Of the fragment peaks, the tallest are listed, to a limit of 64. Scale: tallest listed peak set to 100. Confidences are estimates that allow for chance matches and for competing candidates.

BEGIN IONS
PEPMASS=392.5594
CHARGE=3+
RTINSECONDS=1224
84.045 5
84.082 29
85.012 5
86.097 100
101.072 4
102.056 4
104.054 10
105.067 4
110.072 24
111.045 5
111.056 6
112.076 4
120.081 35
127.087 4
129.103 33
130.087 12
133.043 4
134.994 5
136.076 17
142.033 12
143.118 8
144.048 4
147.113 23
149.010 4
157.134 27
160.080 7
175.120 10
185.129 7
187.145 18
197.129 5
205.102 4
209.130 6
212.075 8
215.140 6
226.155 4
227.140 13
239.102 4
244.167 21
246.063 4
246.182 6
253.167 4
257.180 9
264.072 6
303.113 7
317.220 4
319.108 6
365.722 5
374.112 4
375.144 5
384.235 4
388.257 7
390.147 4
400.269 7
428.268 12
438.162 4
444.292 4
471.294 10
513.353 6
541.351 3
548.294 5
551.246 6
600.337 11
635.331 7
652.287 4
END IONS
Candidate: LRGTISC(cam)AAVK
P(correct): 0.70
Other contenders: LRGTLSC(cam)AAVK 0.30
Mass alone cannot separate the I and L versions.
Precursor neutral mass: 1174.656 Da
Labelled peaks, taking the likeliest candidate:
84.082 imm. K-NH3
86.097 imm. L/I
127.087 b2-NH3++
129.103 y1-H2O
130.087 y1-NH3
133.043 imm. C(cam)
147.113 y1
246.182 y2
253.167 b2-NH3
303.113 C(cam)AA internal
317.220 y3
319.108 SC(cam)A internal
388.257 y4
390.147 SC(cam)AA internal
400.269 a4
428.268 b4
513.353 a5
541.351 b5
548.294 y5

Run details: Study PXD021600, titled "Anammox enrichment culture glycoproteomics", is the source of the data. Species listed for the study: Candidatus Kuenenia stuttgartensis and Candidatus Brocadia sapporoensis. The sample: material: enrichment culture biomass. The peptides come from proteins digested with trypsin. Spectra were acquired by HCD fragmentation; the instrument was Q Exactive.